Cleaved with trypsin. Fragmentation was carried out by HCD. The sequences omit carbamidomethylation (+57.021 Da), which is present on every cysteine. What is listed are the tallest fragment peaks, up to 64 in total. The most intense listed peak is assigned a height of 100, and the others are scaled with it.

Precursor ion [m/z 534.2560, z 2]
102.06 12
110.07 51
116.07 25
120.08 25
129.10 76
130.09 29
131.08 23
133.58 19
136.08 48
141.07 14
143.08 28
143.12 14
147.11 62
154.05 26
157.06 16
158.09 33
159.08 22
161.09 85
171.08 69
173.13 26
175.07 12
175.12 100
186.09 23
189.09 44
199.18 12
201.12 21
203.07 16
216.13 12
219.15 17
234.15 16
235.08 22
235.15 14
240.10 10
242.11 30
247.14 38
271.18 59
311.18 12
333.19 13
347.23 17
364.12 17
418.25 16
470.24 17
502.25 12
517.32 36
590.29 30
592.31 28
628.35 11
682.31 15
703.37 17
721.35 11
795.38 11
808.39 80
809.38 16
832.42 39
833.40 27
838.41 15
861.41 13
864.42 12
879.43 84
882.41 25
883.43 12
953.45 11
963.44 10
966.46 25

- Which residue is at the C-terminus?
  K, that is, lysine.

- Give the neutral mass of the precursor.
  Neutral mass: 1066.497 Da; formula: (m/z − 1.00728) × 2.

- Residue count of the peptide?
  Length: 10 residues.

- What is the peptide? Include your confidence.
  {"TSASENMSLK": "98%"}

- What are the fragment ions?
  102.06 → immonium E
129.10 → y1-H2O
130.09 → y1-NH3
147.11 → y1
161.09 → a2
171.08 → b2-H2O
189.09 → b2
242.11 → b3-H2O
347.23 → y3
592.31 → y5
721.35 → y6
808.39 → y7
861.41 → y8-H2O
879.43 → y8
966.46 → y9

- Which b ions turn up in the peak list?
  b2.

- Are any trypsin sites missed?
  None were missed.